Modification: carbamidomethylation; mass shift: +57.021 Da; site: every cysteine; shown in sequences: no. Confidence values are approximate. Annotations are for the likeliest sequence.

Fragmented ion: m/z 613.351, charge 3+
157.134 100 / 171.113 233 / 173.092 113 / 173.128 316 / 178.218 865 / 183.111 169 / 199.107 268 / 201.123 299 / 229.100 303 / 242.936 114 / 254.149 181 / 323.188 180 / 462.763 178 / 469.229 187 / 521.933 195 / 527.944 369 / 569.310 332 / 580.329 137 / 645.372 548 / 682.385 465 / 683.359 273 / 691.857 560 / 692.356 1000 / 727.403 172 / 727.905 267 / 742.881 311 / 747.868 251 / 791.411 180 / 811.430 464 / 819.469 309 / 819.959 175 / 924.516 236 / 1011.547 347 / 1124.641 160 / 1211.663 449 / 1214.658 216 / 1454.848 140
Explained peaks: 569.310 [y5]; 682.385 [y6 +I]; 811.430 [y7 +E]; 924.516 [y8 +I]; 462.763 [y8^2]; 1011.547 [y9 +S]; 1124.641 [y10 +L]; 1211.663 [y11 +S]; 727.403 [y12^2 +K(gg)]; 819.469 [y14^2 +AI]; 580.329 [y15^3 +T]; 201.123 [b2 +VT]; 183.111 [b2-H2O]; 254.149 [b3-H2O]; 173.128 [a2]; 727.905 [y12^2 13C]
Potential peptides:
* VTAIK(gg)SLSIEIGHEVK | confident
Formula: C81H140N22O26 | Backbone bonds with an ion: 10 of 15 | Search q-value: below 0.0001 | From protein: BET1 homolog (BET1, O15155) | Location: 43-58 | Protein's organism: Homo sapiens | Neutral mass: 1837.031 Da

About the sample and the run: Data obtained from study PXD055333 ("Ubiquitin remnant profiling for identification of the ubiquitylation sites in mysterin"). Species: Homo sapiens. Experimental condition: strain: HEK293T; material: cells; extract: K-ε-GG ubiquitin remnant peptide enrichment. Protease used: trypsin. Acquisition details: instrument Orbitrap Fusion Lumos, fragmentation HCD.